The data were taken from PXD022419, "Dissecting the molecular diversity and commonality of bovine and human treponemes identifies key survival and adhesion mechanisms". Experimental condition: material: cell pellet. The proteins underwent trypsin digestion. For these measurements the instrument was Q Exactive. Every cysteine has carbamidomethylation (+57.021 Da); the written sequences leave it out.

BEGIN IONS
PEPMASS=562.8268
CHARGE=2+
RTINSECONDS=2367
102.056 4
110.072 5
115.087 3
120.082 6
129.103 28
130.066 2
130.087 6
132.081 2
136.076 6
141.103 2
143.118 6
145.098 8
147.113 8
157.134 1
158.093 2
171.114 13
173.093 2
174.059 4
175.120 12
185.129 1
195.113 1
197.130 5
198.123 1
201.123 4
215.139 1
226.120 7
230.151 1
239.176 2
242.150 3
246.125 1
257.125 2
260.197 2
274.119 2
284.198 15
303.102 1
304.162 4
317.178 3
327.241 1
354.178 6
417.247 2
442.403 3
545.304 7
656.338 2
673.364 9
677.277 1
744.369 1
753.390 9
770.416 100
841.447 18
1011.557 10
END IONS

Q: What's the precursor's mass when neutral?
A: 1123.639 Da, i.e. (m/z − 1.00728) × 2.

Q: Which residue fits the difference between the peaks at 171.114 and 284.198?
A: The residue mass of leucine or isoleucine (L/I) is 113.084, which matches the gap of 113.084.

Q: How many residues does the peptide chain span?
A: Its length is 10 residues.

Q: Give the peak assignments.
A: {"y6": 770.416, "y7": 841.447, "b3": 284.198, "b2": 171.114, "y1": 175.120, "y9": 1011.557, "y5": 673.364, "y6-NH3": 753.390, "y4": 545.304, "int(PQ)": 226.120, "a2": 143.118, "int(PQQ)": 354.178, "Imm-E": 102.056, "y2": 304.162, "int(QI)": 242.150, "y5-NH3": 656.338, "int(QQ)": 257.125, "y1-NH3": 158.093, "y3": 417.247, "int(LA)": 185.129, "int(LA-CO)": 157.134, "int(PQ-CO)": 198.123}

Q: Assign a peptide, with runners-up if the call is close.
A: LGLAPQQIER, probability 0.99